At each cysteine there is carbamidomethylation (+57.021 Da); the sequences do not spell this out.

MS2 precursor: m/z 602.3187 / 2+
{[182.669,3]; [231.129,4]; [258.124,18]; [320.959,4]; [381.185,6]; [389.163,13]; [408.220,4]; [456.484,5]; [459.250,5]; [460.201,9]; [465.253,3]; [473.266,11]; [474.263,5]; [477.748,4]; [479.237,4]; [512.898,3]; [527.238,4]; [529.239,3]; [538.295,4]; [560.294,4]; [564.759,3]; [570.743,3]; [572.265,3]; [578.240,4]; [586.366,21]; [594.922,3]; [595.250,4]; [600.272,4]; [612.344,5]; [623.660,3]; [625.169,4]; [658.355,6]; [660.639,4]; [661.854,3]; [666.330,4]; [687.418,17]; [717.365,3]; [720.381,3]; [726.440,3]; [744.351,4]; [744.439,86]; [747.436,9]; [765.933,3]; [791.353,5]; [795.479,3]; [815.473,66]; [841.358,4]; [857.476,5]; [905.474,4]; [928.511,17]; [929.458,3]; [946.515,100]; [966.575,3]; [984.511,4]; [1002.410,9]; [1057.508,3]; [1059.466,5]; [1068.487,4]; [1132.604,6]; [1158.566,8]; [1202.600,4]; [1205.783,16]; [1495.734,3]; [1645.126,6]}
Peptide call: AWMAGTLQLGR
P(correct): 0.99
Not ruled out: -
PTMs: none; Chemical formula: C53H86N16O14S; Precursor mass error: -0.1 ppm; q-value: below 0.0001; Protein match: Hyaluronidase-1 (HYAL1, Q12794); Position in protein: 181-191; Organism: Homo sapiens
Ions assigned: b2 (258.124) | b3 (389.163) | b4 (460.201) | y9-NH3++ (465.253) | y5 (586.366) | y6 (687.418) | y7 (744.439) | y8 (815.473) | y9-H2O (928.511) | y9 (946.515) | y10 (1132.604)

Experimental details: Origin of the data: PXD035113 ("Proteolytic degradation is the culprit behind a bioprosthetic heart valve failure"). The sample was prepared from Homo sapiens. The proteins had been digested by trypsin. Acquired on maXis.